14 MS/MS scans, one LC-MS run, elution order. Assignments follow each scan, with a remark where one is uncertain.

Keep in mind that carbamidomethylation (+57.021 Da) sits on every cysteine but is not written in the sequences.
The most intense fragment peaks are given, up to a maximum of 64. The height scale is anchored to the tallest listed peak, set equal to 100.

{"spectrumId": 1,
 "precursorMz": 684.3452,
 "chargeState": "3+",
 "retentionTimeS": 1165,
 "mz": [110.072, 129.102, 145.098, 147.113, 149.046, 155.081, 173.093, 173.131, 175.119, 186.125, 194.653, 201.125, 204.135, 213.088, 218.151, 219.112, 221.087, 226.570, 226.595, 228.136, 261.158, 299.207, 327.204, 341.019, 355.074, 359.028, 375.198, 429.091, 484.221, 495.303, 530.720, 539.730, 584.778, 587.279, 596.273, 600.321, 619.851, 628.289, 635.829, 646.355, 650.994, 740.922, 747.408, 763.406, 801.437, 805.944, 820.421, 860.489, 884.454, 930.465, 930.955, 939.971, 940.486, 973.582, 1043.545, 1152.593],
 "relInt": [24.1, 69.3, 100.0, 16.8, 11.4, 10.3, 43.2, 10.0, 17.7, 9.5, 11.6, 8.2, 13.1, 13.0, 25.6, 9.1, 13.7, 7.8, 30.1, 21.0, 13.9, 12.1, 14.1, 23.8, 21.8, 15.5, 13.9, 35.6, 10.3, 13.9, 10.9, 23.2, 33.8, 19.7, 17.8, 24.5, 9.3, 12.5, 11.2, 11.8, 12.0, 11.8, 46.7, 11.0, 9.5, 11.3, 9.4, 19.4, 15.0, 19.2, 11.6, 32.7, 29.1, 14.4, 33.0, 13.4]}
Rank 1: TAD(-h2o)GDEGGKHQLITATVNGGK 0.40; alternatively TADGD(-h2o)EGGKHQLITATVNGGK 0.40; alternatively TADGDE(-h2o)GGKHQLITATVNGGK 0.10
The peaks do not settle the modification site.
Peak labels under the best match: 110.072 (H immonium) | 129.102 (y1-H2O) | 145.098 (a2) | 147.113 (y1) | 155.081 (b2-H2O) | 173.093 (b2) | 173.131 (internal-TV-CO) | 186.125 (y2-H2O) | 201.125 (internal-TV) | 204.135 (y2) | 261.158 (y3) | 375.198 (y4) | 530.720 (b11-H2O²⁺) | 539.730 (b11²⁺) | 587.279 (b12-H2O²⁺) | 596.273 (b12²⁺) | 619.851 (y12²⁺) | 646.355 (y7) | 740.922 (y15²⁺) | 747.408 (y8) | 860.489 (y9) | 930.955 (y19-H2O²⁺) | 939.971 (y19²⁺) | 973.582 (y10)

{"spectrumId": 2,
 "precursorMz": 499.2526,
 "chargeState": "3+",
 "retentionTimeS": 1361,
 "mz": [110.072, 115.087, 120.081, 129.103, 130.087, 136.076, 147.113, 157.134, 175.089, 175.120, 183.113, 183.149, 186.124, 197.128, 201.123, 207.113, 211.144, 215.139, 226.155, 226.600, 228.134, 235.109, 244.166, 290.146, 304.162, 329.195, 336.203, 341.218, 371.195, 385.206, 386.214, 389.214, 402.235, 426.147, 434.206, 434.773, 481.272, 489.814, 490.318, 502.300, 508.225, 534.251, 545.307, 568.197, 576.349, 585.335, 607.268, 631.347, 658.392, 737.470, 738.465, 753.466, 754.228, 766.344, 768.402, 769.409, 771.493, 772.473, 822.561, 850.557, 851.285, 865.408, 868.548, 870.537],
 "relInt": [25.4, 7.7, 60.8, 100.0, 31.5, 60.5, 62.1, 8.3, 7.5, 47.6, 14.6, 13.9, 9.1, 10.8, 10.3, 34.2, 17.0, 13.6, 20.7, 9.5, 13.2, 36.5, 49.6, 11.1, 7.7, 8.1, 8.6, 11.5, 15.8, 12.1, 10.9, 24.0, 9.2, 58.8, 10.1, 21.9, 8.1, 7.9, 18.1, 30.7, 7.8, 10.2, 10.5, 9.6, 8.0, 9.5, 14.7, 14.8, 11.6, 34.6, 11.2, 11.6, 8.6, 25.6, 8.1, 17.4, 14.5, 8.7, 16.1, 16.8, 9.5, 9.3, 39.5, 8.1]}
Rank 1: VVHQ(deam)EGDVEIVDR 0.95
Peak labels: 110.072 (H immonium) | 175.120 (y1) | 290.146 (y2) | 336.203 (b3) | 389.214 (y3) | 502.300 (y4) | 631.347 (y5) | 766.344 (b7) | 865.408 (b8)

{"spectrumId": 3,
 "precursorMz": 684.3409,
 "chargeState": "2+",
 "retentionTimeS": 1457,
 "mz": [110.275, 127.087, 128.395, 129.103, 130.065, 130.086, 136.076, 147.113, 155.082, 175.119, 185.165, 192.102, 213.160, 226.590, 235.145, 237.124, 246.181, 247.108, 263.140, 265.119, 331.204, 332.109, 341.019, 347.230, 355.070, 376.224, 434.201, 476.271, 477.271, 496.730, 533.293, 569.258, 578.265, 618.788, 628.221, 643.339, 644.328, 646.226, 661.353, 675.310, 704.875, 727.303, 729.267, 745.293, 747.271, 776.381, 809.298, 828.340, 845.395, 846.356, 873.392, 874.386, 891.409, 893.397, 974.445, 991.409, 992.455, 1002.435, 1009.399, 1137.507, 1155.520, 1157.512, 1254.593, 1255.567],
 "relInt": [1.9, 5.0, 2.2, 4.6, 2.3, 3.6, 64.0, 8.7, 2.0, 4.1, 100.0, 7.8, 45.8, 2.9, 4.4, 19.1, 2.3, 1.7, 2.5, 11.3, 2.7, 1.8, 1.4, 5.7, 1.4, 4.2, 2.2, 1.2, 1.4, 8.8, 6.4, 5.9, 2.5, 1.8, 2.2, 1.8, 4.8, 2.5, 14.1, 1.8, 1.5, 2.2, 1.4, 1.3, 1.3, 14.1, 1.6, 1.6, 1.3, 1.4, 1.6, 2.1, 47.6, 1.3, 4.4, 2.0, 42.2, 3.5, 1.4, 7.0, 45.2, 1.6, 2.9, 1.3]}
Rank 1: LVYTN(deam)DQGETVK 0.99
Peak labels: 129.103 (y1-H2O) | 130.086 (y1-NH3) | 136.076 (Y immonium) | 147.113 (y1) | 185.165 (a2) | 213.160 (b2) | 235.145 (internal-VY-CO) | 237.124 (internal-YT-CO) | 246.181 (y2) | 247.108 (internal-YT-H2O) | 263.140 (internal-VY) | 265.119 (internal-YT) | 332.109 (internal-TN(deam)D) | 347.230 (y3) | 376.224 (b3) | 476.271 (y4) | 477.271 (b4) | 496.730 (y9²⁺) | 533.293 (y5) | 569.258 (y10-H2O²⁺) | 578.265 (y10²⁺) | 618.788 (y11-H2O²⁺) | 643.339 (y6-H2O) | 644.328 (y6-NH3) | 661.353 (y6) | 776.381 (y7) | 873.392 (y8-H2O) | 891.409 (y8) | 974.445 (y9-H2O) | 992.455 (y9) | 1137.507 (y10-H2O) | 1155.520 (y10) | 1254.593 (y11)

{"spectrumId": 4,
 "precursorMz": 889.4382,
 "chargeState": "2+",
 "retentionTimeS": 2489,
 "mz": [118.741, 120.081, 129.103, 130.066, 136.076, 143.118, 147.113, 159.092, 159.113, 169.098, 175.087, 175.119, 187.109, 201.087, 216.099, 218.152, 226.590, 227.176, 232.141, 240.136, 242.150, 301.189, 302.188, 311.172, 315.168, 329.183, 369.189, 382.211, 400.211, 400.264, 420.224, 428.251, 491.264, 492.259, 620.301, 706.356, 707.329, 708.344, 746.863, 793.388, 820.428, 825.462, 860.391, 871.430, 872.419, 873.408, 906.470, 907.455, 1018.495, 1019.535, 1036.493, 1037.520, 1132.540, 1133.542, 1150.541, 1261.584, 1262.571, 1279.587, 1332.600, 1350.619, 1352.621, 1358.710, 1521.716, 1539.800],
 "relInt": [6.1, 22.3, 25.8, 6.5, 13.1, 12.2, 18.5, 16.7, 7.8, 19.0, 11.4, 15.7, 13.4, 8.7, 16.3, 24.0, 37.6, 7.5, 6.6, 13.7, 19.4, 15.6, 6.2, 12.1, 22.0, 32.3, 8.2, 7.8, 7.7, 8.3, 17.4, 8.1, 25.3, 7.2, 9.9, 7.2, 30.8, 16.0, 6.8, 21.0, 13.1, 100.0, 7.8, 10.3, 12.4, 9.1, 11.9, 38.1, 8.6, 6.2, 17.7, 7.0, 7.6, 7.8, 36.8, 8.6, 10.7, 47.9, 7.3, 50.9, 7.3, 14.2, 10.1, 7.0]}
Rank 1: VSAGLAENQ(deam)SLSEAWSK 0.95
Peak labels: 129.103 (y1-H2O) | 147.113 (y1) | 159.092 (W immonium) | 159.113 (a2) | 169.098 (b2-H2O) | 187.109 (b2) | 201.087 (internal-AE) | 216.099 (internal-SAG) | 240.136 (b3-H2O) | 242.150 (internal-AGL) | 315.168 (b4) | 329.183 (internal-SAGL) | 420.224 (y3) | 428.251 (b5) | 491.264 (y4) | 620.301 (y5) | 707.329 (y6) | 820.428 (y7) | 871.430 (b9) | 907.455 (y8) | 1018.495 (y9-H2O) | 1036.493 (y9) | 1132.540 (y10-H2O) | 1133.542 (y10-H2O isotope) | 1150.541 (y10) | 1261.584 (y11-H2O) | 1262.571 (y11-NH3) | 1279.587 (y11) | 1332.600 (y12-H2O) | 1350.619 (y12)

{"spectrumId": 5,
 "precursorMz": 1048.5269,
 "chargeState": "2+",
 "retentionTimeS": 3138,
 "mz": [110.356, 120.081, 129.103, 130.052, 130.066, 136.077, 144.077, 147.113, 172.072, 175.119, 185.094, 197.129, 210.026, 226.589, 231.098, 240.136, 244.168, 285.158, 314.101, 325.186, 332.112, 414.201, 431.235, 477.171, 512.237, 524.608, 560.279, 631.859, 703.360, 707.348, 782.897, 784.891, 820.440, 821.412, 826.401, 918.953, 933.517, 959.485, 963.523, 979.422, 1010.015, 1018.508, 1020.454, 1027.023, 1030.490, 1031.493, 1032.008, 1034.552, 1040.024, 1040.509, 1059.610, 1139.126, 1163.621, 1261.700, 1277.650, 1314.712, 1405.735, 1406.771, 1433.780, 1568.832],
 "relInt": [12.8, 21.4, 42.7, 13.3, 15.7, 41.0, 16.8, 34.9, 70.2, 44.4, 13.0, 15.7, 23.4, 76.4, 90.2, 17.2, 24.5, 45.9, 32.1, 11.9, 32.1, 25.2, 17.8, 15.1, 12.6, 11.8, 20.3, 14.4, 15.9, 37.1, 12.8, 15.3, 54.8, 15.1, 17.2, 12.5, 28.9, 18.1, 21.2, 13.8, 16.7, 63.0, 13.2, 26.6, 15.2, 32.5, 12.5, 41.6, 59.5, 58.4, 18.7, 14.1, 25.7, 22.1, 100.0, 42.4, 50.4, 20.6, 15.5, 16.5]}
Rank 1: (carb)-QLENYKNETILFEQQR 0.90
Peak labels: 120.081 (F immonium) | 136.077 (Y immonium) | 144.077 (a1) | 172.072 (b1) | 175.119 (y1) | 231.098 (internal-ET) | 285.158 (b2) | 414.201 (b3) | 431.235 (y3) | 560.279 (y4) | 707.348 (y5) | 820.440 (y6) | 933.517 (y7) | 1034.552 (y8) | 1040.024 (precursor-NH3²⁺) | 1163.621 (y9) | 1277.650 (y10) | 1405.735 (y11) | 1568.832 (y12)

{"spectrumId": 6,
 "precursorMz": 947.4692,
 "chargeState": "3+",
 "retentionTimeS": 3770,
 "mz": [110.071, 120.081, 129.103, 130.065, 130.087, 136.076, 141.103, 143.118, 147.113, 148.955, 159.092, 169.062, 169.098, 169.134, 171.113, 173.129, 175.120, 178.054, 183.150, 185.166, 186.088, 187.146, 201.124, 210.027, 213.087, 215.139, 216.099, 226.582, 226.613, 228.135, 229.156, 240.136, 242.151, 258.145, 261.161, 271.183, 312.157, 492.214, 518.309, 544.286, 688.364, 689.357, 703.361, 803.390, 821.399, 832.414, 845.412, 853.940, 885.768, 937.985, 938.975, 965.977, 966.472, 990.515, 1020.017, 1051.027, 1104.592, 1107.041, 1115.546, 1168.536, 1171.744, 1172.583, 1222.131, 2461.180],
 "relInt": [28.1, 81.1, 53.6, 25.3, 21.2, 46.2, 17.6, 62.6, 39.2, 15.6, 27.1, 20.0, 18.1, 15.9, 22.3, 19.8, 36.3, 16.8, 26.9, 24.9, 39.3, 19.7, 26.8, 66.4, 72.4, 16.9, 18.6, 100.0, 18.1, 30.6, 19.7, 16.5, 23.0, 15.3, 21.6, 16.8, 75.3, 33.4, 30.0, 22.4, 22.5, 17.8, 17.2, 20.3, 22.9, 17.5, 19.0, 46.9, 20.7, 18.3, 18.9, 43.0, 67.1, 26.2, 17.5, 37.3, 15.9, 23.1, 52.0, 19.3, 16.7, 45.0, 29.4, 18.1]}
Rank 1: ANPDVLEGLGAQLEDEEKVEGEELQK with an M+1 precursor 0.90
Peak labels: 129.103 (y1-H2O) | 130.087 (y1-NH3) | 147.113 (y1) | 169.062 (b2-NH3) | 186.088 (b2) | 228.135 (internal-GLG) | 242.151 (internal-LGA) | 258.145 (y2-NH3) | 312.157 (internal-PDV) | 703.361 (y6) | 832.414 (y7) | 965.977 (y17²⁺) | 966.472 (b10) | 1051.027 (y19²⁺) | 1107.041 (y20-NH3²⁺) | 1115.546 (y20²⁺)

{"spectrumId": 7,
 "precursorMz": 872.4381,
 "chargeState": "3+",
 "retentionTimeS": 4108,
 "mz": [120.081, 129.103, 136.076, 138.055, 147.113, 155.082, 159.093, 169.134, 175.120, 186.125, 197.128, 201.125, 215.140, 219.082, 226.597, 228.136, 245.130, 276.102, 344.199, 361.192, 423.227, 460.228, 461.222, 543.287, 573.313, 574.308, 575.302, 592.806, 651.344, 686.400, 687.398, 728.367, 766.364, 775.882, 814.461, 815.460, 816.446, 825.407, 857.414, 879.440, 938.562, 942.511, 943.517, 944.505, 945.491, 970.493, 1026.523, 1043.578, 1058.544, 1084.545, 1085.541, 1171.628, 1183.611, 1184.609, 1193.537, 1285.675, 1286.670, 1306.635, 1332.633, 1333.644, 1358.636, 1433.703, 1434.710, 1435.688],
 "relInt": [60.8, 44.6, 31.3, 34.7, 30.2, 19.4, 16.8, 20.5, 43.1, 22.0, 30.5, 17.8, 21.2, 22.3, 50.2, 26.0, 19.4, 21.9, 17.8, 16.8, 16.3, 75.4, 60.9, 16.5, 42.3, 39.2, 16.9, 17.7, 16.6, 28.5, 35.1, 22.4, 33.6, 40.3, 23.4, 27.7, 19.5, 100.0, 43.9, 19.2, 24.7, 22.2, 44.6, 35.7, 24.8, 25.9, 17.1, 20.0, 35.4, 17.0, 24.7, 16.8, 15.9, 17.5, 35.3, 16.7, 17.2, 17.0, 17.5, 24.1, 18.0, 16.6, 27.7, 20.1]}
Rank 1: GRDTLGQEINVTCEVQQLLGNNR with an M+1 precursor 0.75; alternatively GRDTLGQEINVTCEVQ(deam)QLLGNNR 0.05; alternatively GRDTLGQEIN(deam)VTCEVQQLLGNNR 0.05
Peak labels under the best match: 175.120 (y1) | 460.228 (y4) | 543.287 (b5) | 573.313 (y5) | 686.400 (y6) | 687.398 (y6 isotope) | 728.367 (b7) | 814.461 (y7) | 815.460 (y7 isotope) | 857.414 (b8) | 879.440 (y15²⁺) | 942.511 (y8) | 943.517 (y8 isotope) | 970.493 (b9) | 1084.545 (b10) | 1085.541 (b10 isotope) | 1183.611 (b11) | 1184.609 (b11 isotope)

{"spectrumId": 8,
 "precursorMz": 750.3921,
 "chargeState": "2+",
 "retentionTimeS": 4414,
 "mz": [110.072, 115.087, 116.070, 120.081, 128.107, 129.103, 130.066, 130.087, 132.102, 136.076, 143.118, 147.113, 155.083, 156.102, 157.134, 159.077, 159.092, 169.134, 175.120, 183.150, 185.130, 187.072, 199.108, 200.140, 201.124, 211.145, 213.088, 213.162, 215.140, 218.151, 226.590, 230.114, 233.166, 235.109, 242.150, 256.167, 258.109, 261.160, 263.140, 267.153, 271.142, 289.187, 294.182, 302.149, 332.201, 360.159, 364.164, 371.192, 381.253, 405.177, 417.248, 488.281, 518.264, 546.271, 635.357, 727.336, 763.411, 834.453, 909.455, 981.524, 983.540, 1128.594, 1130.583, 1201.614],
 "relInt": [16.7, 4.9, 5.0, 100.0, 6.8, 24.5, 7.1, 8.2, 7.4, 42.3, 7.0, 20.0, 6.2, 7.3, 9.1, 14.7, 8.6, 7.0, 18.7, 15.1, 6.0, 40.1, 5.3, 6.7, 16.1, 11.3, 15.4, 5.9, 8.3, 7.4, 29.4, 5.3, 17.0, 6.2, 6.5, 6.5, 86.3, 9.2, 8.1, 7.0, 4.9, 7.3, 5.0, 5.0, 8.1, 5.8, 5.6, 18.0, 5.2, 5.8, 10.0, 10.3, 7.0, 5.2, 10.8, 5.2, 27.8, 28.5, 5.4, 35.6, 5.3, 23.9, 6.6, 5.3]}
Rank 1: DAALFFAGAFAGAAAK with an M+1 precursor 0.99
Peak labels: 120.081 (F immonium) | 129.103 (y1-H2O) | 130.087 (y1-NH3) | 147.113 (y1) | 157.134 (internal-AL-CO) | 159.077 (a2) | 185.130 (internal-AL) | 187.072 (b2) | 200.140 (y2-H2O) | 201.124 (y2-NH3) | 218.151 (y2) | 230.114 (a3) | 233.166 (internal-LF-CO) | 256.167 (internal-AAL) | 258.109 (b3) | 261.160 (internal-LF) | 271.142 (internal-AGAA) | 289.187 (y3) | 371.192 (b4) | 417.248 (y5) | 488.281 (y6) | 518.264 (b5) | 635.357 (y7) | 763.411 (y9) | 834.453 (y10) | 981.524 (y11) | 1128.594 (y12)

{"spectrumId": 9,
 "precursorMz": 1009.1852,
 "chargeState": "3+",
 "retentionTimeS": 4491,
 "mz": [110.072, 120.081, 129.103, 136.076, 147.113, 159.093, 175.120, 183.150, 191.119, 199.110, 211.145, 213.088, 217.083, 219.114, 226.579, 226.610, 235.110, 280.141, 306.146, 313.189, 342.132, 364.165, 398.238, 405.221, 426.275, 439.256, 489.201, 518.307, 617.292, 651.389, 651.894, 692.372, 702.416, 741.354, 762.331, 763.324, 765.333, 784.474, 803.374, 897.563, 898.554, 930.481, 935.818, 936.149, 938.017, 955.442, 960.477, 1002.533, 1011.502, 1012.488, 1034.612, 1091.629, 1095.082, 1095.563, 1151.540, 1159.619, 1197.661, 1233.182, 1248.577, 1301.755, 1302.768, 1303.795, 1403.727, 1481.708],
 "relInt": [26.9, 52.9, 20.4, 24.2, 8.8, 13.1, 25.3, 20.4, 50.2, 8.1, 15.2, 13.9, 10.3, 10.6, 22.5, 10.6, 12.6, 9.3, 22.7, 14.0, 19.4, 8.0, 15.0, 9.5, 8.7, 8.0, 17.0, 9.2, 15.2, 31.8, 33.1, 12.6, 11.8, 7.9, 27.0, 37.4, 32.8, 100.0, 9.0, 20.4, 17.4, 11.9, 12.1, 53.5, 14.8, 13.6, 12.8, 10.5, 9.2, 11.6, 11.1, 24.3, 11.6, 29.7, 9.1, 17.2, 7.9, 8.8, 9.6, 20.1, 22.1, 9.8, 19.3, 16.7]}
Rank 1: AFPDEFKWELN(deam)DETPLGHLPLTNALR with an M+1 precursor 0.90
Peak labels: 110.072 (H immonium) | 120.081 (F immonium) | 159.093 (W immonium) | 175.120 (y1) | 191.119 (a2) | 219.114 (b2) | 342.132 (internal-PDE) | 489.201 (internal-FPDE) | 617.292 (internal-PDEFK) | 651.389 (y12²⁺) | 651.894 (y12²⁺ isotope) | 784.474 (y7) | 803.374 (internal-PDEFKW) | 897.563 (y8) | 936.149 (y24³⁺) | 938.017 (y17²⁺) | 1002.533 (y18²⁺) | 1034.612 (y9) | 1091.629 (y10) | 1095.563 (y19²⁺) | 1159.619 (y20²⁺) | 1301.755 (y12) | 1302.768 (y12 isotope) | 1403.727 (y24²⁺)

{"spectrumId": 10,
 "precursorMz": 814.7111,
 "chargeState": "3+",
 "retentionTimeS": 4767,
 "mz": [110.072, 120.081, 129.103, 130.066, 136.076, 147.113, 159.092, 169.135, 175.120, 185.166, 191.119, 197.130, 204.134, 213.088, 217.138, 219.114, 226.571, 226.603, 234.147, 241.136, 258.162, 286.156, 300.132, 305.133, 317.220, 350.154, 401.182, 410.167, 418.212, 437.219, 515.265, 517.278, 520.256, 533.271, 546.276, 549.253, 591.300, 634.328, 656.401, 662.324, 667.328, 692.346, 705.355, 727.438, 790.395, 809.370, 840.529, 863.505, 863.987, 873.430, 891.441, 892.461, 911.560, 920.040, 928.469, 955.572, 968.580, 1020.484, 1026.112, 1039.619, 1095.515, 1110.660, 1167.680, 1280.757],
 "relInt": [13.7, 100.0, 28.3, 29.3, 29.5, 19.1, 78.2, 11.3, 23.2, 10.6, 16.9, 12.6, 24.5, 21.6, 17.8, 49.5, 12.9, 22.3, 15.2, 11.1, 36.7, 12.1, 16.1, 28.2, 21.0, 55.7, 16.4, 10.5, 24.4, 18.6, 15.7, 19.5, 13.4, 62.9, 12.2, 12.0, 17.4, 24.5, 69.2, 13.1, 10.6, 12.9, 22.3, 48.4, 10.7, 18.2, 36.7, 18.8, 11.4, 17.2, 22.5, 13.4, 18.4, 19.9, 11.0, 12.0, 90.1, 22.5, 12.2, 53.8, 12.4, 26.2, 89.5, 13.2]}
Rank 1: WVDFFNPDSQSVEWATPW(ox)SK 0.70
Peak labels: 120.081 (F immonium) | 129.103 (y1-H2O) | 147.113 (y1) | 159.092 (W immonium) | 234.147 (y2) | 258.162 (a2) | 286.156 (b2) | 401.182 (b3) | 418.212 (y3-H2O) | 437.219 (y7-H2O²⁺) | 515.265 (y4-H2O) | 533.271 (y4) | 634.328 (y5) | 705.355 (y6) | 809.370 (b6) | 873.430 (y7-H2O) | 891.441 (y7) | 1020.484 (y8)

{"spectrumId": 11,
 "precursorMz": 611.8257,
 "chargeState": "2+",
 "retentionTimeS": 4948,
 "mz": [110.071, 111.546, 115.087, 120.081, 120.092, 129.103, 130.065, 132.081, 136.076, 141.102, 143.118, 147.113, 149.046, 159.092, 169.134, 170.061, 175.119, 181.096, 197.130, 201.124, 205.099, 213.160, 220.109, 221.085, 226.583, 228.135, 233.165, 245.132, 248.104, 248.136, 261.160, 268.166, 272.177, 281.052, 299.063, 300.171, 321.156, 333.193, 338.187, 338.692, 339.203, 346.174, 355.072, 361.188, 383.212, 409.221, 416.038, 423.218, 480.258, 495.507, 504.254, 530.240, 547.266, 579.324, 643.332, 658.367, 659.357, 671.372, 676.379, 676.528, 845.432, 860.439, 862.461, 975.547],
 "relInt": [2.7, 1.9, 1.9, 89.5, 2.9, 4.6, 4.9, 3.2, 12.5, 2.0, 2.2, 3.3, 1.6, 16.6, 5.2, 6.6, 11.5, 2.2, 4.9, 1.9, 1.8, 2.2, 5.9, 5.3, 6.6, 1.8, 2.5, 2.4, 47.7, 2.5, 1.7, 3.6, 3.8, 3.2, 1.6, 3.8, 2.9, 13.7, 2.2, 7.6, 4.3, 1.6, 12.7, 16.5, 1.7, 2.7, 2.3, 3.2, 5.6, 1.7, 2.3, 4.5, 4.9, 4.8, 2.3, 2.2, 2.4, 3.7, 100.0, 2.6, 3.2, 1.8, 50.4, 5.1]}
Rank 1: (carb)-GFIWPVAAYR 0.85
Peak labels: 120.081 (F immonium) | 136.076 (Y immonium) | 159.092 (W immonium) | 169.134 (internal-PV-CO) | 175.119 (y1) | 197.130 (internal-PV) | 220.109 (a2) | 233.165 (internal-FI-CO) | 248.104 (b2) | 261.160 (internal-FI) | 268.166 (internal-PVA) | 272.177 (internal-IW-CO) | 300.171 (internal-IW) | 321.156 (y2-NH3) | 333.193 (a3) | 338.187 (y2) | 338.692 (y6²⁺) | 339.203 (internal-PVAA) | 361.188 (b3) | 409.221 (y3) | 423.218 (y7-NH3²⁺) | 480.258 (y4) | 547.266 (b4) | 579.324 (y5) | 659.357 (y6-NH3) | 676.379 (y6) | 845.432 (y7-NH3) | 862.461 (y7) | 975.547 (y8)

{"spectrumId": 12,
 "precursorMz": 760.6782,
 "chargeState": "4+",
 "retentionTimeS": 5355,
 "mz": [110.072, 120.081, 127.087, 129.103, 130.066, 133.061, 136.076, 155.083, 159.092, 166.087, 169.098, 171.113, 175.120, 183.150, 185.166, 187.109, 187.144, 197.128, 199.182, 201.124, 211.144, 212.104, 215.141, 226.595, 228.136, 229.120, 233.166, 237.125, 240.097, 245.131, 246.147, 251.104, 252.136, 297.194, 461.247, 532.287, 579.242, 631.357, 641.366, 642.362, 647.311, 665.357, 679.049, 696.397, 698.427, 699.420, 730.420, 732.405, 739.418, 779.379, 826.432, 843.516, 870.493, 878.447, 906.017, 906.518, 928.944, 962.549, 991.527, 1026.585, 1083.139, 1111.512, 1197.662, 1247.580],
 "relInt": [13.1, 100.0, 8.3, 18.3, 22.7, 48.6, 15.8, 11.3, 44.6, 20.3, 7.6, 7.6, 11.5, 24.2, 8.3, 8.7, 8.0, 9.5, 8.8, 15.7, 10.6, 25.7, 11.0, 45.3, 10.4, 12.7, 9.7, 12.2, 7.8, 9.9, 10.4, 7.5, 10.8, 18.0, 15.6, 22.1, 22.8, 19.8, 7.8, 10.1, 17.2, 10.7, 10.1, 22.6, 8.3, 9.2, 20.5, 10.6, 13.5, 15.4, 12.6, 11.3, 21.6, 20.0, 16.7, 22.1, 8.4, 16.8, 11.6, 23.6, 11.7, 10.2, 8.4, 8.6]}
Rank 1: GGPISYADIIQLAGQSAVKFTYLASAIRK with an M+1 precursor 0.90
Peak labels: 120.081 (F immonium) | 129.103 (y1-H2O) | 136.076 (Y immonium) | 212.104 (b3) | 870.493 (y16²⁺) | 906.017 (y17²⁺) | 906.518 (y17²⁺ isotope) | 962.549 (y18²⁺) | 1026.585 (y19²⁺) | 1083.139 (y20²⁺) | 1197.662 (b23²⁺)

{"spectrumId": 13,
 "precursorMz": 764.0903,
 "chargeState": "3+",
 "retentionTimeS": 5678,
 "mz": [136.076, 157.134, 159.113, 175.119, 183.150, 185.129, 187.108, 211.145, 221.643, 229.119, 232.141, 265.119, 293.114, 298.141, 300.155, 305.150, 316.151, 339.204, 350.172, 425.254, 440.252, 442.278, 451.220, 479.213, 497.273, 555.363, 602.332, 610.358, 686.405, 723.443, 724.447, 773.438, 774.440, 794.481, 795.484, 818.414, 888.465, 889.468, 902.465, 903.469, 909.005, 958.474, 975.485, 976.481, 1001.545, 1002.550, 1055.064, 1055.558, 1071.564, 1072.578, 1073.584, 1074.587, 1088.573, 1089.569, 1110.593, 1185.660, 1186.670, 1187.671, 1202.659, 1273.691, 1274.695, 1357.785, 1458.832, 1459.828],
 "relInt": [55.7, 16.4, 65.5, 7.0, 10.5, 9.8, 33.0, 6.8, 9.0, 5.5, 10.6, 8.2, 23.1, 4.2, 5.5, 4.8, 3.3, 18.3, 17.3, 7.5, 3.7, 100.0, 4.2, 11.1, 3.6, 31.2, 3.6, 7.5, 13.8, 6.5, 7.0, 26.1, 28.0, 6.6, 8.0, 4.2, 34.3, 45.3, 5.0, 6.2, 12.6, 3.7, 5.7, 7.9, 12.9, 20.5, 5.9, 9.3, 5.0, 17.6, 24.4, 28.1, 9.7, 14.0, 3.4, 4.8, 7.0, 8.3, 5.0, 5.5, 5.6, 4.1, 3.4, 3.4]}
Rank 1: SLALALYGDISLTQITGMPLGR 0.65
Peak labels: 136.076 (Y immonium) | 175.119 (y1) | 221.643 (y4²⁺) | 232.141 (y2) | 298.141 (internal-DIS-H2O) | 316.151 (internal-DIS) | 425.254 (y4-NH3) | 442.278 (y4) | 1001.545 (y19-NH3²⁺) | 1073.584 (y10) | 1074.587 (y10 isotope) | 1186.670 (y11) | 1187.671 (y11 isotope) | 1273.691 (y12) | 1274.695 (y12 isotope)

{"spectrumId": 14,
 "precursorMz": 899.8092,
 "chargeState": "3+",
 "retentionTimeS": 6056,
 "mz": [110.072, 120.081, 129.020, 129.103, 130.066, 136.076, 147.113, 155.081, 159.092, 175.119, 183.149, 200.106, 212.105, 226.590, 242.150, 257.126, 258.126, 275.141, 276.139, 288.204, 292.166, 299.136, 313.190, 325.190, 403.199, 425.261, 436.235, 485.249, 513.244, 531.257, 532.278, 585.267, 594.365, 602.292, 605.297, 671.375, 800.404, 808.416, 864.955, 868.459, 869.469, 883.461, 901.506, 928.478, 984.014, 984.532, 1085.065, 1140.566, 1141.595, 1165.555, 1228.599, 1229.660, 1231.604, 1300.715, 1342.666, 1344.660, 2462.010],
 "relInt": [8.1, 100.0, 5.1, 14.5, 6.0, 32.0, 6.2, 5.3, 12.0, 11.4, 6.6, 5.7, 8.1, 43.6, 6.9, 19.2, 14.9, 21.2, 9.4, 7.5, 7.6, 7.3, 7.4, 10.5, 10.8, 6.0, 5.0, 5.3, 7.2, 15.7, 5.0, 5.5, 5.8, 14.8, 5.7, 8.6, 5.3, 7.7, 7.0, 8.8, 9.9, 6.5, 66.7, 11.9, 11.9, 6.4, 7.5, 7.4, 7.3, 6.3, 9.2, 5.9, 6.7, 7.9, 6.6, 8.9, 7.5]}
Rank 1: (fo)-VFQQALQGAIGTLNSCLSNELHLR 0.35
Peak labels: 110.072 (H immonium) | 120.081 (F immonium) | 175.119 (y1) | 242.150 (internal-GAI) | 257.126 (b2-H2O) | 275.141 (b2) | 288.204 (y2) | 325.190 (y5-H2O²⁺) | 403.199 (b3) | 425.261 (y3) | 513.244 (b4-H2O) | 531.257 (b4) | 585.267 (b5-NH3) | 602.292 (b5) | 808.416 (y22³⁺) | 868.459 (y7) | 1141.595 (b11) | 1228.599 (y10) | 1342.666 (y11)

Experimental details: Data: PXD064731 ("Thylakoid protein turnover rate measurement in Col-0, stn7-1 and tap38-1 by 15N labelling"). Sample origin: Arabidopsis thaliana. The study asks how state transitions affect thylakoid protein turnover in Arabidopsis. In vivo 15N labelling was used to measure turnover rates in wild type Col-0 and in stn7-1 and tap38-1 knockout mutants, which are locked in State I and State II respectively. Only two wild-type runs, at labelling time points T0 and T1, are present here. Conditions of this sample: strain: Col-0; genotype: wild type; treatment: 15N metabolic labelling. Digestion: trypsin. MS/MS on Orbitrap Exploris 240, fragmentation by HCD.